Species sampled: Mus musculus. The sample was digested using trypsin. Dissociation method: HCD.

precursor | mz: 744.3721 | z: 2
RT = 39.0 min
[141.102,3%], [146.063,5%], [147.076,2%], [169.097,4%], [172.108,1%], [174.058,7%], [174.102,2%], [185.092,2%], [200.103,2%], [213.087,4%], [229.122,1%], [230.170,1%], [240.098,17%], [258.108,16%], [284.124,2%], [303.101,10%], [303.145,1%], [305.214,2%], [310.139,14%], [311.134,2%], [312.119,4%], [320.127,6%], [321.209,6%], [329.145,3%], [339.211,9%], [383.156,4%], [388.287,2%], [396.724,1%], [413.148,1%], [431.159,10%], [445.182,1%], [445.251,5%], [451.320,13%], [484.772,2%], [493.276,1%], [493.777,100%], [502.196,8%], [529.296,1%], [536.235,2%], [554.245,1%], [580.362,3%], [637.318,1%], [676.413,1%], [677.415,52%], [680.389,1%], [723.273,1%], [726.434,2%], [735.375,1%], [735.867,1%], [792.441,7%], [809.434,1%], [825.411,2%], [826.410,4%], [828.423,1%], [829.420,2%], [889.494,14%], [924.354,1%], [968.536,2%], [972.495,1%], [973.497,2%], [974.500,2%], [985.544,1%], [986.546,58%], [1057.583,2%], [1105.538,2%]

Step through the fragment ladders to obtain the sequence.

Precursor at m/z 744.3721 and 2+, hence neutral mass 1486.730 Da.

y series, read from the C-terminus, starting from water plus a proton (19.018):
y1 451.320: +432.302 = K(+304.21)
y2 580.362: +129.042 = E
y3 677.415: +97.053 = P
y4 792.441: +115.026 = D
y5 889.494: +97.053 = P
y6 986.546: +97.052 = P
y7 1057.583: +71.037 = A
From the last y ion to the whole peptide (MH+): 430.15 = a gap, not read here

The b series goes from the N-terminus, and its starting value is a proton (1.007):
b1 174.058: +173.051 = M with the terminal +42.01
b2 303.101: +129.043 = E
b3 431.159: +128.058 = Q
b4 502.196: +71.037 = A

We match the spectrum to [+42.0106]-MEQAPPDPEK[+304.2071], calculated mass 1486.730 Da.

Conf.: 0.99
Peak labels:
y1	451.32
y2	580.36
y3	677.42
y4	792.44
y5	889.49
y5 2+	445.25
y6	986.55
y6 2+	493.78
y7	1057.58
y7 2+	529.30
b1	174.06
b2	303.10
b3	431.16
b4	502.20
y6-H2O	968.54
y6-H2O 2+	484.77
b3-H2O	413.15
a1	146.06
int. AP-CO	141.10
int. AP	169.10
int. QA-CO	172.11
int. PD-CO	185.09
int. QA	200.10
int. PD	213.09
int. EQ-H2O	240.10
int. EQ	258.11
int. PPD	310.14
int. EQA-H2O	311.13
int. EQA	329.15
int. PPDPE	536.24
tag ion	305.21